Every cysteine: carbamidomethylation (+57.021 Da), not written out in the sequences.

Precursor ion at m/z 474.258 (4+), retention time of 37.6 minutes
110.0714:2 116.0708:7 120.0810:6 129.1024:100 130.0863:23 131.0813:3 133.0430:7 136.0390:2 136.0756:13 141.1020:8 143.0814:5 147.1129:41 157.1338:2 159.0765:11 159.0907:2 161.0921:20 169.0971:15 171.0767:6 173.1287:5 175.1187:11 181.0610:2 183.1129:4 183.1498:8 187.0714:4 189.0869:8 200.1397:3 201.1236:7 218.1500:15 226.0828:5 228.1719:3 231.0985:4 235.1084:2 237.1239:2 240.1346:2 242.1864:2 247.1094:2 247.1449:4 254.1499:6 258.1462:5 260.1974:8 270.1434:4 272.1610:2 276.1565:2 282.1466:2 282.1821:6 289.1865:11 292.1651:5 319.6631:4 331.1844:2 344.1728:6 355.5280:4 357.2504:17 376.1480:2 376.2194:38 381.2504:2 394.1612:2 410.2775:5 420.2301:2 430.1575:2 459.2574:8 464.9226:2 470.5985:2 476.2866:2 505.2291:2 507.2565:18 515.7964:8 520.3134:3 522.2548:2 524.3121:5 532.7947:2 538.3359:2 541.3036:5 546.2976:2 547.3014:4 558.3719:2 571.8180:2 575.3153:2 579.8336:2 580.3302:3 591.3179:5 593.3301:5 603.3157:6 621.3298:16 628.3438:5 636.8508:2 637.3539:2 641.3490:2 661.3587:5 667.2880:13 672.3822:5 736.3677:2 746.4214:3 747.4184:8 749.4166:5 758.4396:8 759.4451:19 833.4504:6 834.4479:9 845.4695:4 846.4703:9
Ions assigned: y1 = 147.1129, y2 = 218.1500, y3 = 289.1865, y4 = 376.2194, y7 = 736.3677, y12²⁺ = 637.3539, b2 = 292.1651, b4 = 522.2548, b5 = 621.3298, b6 = 749.4166, b7 = 846.4703, b8²⁺ = 459.2574, b9²⁺ = 515.7964, b10²⁺ = 579.8336, b11²⁺ = 636.8508, y1-H2O = 129.1024, y1-NH3 = 130.0863, y2-H2O = 200.1397, y2-NH3 = 201.1236, y3-NH3 = 272.1610, b4-NH3 = 505.2291, b5-H2O = 603.3157, b11-NH3²⁺ = 628.3438, a5 = 593.3301, internal VSA-H2O = 240.1346, internal VSA = 258.1462, internal PAL = 282.1821, internal YTE-H2O = 376.1480, internal YTE = 394.1612, internal KPAL = 410.2775, immonium Y = 136.0756, b10²⁺ 13C = 580.3302
Peptide call: KYTEVKPALQNM[Oxidation]VSAAK
Estimated probability: 99%
Intensity explained: 49%; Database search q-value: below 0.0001; Source protein: 5-methyltetrahydropteroyltriglutamate--homocysteine S-methyltransferase (ER69, A0A3Q7ILD3); Residues: 739-755; Measured neutral mass: 1893.003 Da; Order taken from the database: K1-Y2, T3-E4, M12-V13

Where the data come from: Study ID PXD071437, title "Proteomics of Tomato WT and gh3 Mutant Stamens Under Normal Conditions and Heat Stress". Species of origin: Solanum lycopersicum. Sample conditions: strain: Micro-Tom; material: stamens from 10 mm floral buds. Peptides were produced with trypsin as the protease. Measured on Q Exactive.